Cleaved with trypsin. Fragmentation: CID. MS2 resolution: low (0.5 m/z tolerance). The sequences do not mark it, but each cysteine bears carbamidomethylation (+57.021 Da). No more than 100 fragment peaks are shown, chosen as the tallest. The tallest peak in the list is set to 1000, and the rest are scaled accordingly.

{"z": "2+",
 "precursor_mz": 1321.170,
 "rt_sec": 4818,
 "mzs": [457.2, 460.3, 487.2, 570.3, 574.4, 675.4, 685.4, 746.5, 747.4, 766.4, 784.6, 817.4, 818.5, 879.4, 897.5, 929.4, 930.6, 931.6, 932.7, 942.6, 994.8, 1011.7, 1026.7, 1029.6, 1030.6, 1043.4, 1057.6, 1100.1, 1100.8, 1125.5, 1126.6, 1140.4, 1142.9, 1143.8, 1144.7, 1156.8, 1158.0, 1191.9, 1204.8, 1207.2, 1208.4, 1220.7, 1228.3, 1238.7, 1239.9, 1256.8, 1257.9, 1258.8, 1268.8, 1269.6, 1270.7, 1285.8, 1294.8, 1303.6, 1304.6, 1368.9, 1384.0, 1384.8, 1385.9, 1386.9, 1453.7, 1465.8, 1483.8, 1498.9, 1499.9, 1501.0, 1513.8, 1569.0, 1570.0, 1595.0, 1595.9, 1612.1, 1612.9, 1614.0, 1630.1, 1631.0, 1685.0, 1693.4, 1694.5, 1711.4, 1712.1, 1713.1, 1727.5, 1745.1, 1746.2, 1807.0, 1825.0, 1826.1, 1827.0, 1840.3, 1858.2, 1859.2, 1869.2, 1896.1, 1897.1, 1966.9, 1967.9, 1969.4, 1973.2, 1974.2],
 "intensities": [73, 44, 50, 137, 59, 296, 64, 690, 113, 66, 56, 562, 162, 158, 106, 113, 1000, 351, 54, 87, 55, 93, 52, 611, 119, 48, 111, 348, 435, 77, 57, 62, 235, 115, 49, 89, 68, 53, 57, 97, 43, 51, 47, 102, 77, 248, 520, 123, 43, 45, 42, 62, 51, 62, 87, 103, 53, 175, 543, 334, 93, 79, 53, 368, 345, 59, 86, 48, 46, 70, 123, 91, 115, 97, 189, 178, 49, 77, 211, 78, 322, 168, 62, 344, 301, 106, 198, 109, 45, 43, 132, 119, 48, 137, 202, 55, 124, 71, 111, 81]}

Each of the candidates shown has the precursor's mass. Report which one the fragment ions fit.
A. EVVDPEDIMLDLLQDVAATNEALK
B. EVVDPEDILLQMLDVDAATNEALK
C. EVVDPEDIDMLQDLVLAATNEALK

The peptide is EVVDPEDIDMLQDLVLAATNEALK (C). b and y ions matched in the spectrum: 21 for A, 19 for B and 28 for C.

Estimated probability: 99%
Fragment assignments:
| m/z | ion |
|---|---|
| 460.3 | y4 |
| 574.4 | y5 |
| 675.4 | y6 |
| 746.5 | y7 |
| 747.4 | y7 13C |
| 766.4 | b7-H2O |
| 784.6 | b7 |
| 817.4 | y8 |
| 818.5 | y8 13C |
| 879.4 | b8-H2O |
| 897.5 | b8 |
| 930.6 | y9 |
| 931.6 | y9 13C |
| 1011.7 | y10-H2O |
| 1029.6 | y10 |
| 1030.6 | y10 13C |
| 1100.1 | y20++ |
| 1125.5 | b10-H2O |
| 1126.6 | b10-H2O 13C |
| 1142.9 | y11 |
| 1143.8 | y11 13C |
| 1207.2 | y22++ |
| 1238.7 | b11-H2O |
| 1256.8 | b11 |
| 1257.9 | y12 |
| 1258.8 | y12 13C |
| 1368.9 | y13-NH3 |
| 1384.8 | b12 |
| 1385.9 | y13 |
| 1386.9 | y13 13C |
| 1498.9 | y14 |
| 1499.9 | y14 13C |
| 1595.0 | b14-H2O |
| 1595.9 | b14-NH3 |
| 1612.9 | b14 |
| 1614.0 | b14 13C |
| 1630.1 | y15 |
| 1631.0 | y15 13C |
| 1712.1 | b15 |
| 1713.1 | b15 13C |
| 1745.1 | y16 |
| 1746.2 | y16 13C |
| 1807.0 | b16-H2O |
| 1825.0 | b16 |
| 1826.1 | b16 13C |
| 1858.2 | y17 |
| 1859.2 | y17 13C |
| 1896.1 | b17 |
| 1966.9 | b18 |
| 1973.2 | y18 |
| 1974.2 | y18 13C |